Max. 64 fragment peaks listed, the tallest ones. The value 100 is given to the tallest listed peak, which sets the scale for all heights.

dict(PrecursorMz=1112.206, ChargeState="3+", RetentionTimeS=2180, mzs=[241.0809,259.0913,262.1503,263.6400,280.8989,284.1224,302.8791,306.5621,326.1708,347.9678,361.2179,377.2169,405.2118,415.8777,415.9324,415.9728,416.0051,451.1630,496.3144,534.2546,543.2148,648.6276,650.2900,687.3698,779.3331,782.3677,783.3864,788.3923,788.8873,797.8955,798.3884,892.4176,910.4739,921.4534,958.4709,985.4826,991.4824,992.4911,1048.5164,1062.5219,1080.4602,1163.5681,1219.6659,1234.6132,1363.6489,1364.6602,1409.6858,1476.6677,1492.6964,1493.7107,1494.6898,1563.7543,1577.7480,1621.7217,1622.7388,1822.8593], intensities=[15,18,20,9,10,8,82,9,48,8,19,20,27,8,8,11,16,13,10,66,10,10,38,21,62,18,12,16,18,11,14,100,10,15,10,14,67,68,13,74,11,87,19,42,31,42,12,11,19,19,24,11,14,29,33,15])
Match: not identified

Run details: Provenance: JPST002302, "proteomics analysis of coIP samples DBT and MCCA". The sample analysed here came from Mus musculus. The sample: genotype: wild type; treatment: anti-MCCA antibody pull-down. Digestion enzyme: trypsin. Tandem mass spectra were obtained on Q Exactive by means of HCD fragmentation.